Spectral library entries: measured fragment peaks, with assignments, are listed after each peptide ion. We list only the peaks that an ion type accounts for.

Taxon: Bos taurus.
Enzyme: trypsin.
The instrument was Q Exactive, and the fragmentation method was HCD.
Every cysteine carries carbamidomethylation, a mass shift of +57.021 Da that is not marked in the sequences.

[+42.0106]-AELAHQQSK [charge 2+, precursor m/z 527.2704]
147.113, 283 [y1]
209.104, 62 [internal AH]
216.134, 75 [y2-H2O]
234.145, 204 [y2]
243.098, 855 [b2]
266.125, 78 [internal HQ]
314.164, 246 [y5(2+)]
328.187, 225 [a3]
337.164, 70 [internal AHQ]
344.195, 54 [y3-H2O]
345.178, 57 [y3-NH3]
349.682, 209 [y6(2+)]
356.182, 511 [b3]
362.205, 123 [y3]
406.225, 339 [y7(2+)]
427.221, 144 [b4]
461.741, 356 [y8-H2O(2+)]
465.222, 73 [internal AHQQ]
470.746, 193 [y8(2+)]
472.252, 148 [y4-H2O]
473.237, 230 [y4-NH3]
490.263, 289 [y4]
518.269, 174 [prec-H2O(2+)]
518.760, 189 [prec-NH3(2+)]
564.276, 124 [b5]
609.311, 86 [y5-H2O]
610.300, 59 [y5-NH3]
627.321, 826 [y5]
680.348, 77 [y6-H2O]
692.337, 131 [b6]
698.358, 1000 [y6]
811.443, 391 [y7]
820.395, 154 [b7]
907.430, 77 [b8]
Conf.: very high